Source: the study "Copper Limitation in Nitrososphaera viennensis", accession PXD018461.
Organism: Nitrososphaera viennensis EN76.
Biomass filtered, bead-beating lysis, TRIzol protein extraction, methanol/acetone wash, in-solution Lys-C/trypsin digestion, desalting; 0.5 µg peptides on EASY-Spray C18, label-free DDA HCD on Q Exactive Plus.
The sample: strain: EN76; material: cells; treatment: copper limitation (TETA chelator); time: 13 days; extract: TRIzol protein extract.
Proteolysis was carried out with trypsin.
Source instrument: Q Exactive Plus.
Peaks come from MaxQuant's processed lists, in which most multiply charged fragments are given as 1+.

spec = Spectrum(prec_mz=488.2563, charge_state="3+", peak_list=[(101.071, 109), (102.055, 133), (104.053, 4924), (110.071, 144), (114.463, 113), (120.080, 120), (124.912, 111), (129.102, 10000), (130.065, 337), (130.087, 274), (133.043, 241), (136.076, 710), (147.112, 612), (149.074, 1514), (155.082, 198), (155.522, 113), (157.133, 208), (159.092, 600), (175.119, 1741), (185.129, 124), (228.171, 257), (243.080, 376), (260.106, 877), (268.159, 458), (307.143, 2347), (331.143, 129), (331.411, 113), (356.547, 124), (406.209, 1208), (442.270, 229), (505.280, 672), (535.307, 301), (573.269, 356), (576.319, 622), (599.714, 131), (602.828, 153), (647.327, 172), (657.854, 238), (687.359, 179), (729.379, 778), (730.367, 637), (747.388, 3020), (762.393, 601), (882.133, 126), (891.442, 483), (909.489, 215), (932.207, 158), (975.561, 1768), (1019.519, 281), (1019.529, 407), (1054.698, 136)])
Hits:
  MQALKEWAVVC[Carbamidomethyl]K	firm, 99%
Modified residues: carbamidomethylation on C11; Calculated mass: 1461.7472 Da; Explained intensity: 62%; Taxon: Nitrososphaera viennensis
Explained peaks: Imm-Q (101.071); Imm-E (102.055); Imm-M (104.053); y1-H2O (129.102); y1-NH3 (130.087); Imm-C(cam) (133.043); y1 (147.112); Imm-W (159.092); b2-NH3 (243.080); b2 (260.106); y2 (307.143); b3 (331.143); y3 (406.209); y4 (505.280); y5 (576.319); y11-NH3++ (657.854); y6 (762.393); y7 (891.442); y8 (1019.529)